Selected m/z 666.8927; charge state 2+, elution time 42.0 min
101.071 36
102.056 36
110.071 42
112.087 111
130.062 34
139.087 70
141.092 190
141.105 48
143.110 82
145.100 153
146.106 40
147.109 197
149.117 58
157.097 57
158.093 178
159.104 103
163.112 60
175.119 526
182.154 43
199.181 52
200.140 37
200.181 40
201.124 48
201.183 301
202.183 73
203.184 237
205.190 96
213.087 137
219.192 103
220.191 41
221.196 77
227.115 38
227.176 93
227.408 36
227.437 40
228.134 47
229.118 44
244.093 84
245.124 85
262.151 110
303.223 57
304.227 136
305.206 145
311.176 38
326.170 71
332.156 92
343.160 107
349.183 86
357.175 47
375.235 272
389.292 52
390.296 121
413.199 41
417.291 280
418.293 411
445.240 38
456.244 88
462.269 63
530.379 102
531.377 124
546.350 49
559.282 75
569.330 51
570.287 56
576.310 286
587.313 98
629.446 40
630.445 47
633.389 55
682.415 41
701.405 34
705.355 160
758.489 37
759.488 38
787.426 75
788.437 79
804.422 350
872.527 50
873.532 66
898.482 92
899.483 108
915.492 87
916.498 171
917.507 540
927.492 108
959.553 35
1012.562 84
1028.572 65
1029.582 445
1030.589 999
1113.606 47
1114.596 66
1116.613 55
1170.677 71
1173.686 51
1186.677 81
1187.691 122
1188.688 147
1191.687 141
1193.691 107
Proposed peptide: (+304.21)-IQSLPDLSR
Assignment confidence: 0.99
Molecular formula: C51[13C]7H101N16[15N]O18; Calculated monoisotopic mass: 1331.7716 Da; Mass error: -0.5 ppm; Matched intensity: 20%; Backbone bonds with an ion: 7 of 8; Precursor neutral mass: 1331.771 Da
Peak labels:
y1+ 175.12
y2+ 262.15
y3+ 375.24
y5+ 587.31
y7+ 787.43
y8+ 915.49
b1+ 418.29
b2+ 546.35
b3+ 633.39
y1-NH3+ 158.09
y2-NH3+ 245.12
y5-NH3+ 570.29
a1+ 390.30
imm Q 101.07
imm R-NH3 112.09

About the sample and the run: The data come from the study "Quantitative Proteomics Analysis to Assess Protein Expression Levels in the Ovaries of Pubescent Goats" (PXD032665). Organism: Capra hircus. Conditions of this sample: strain: Anhui white goat; material: ovary; itraq mix: prepubertal and pubertal ovaries. The proteins had been digested by trypsin. Note that the instrument was Q Exactive HF.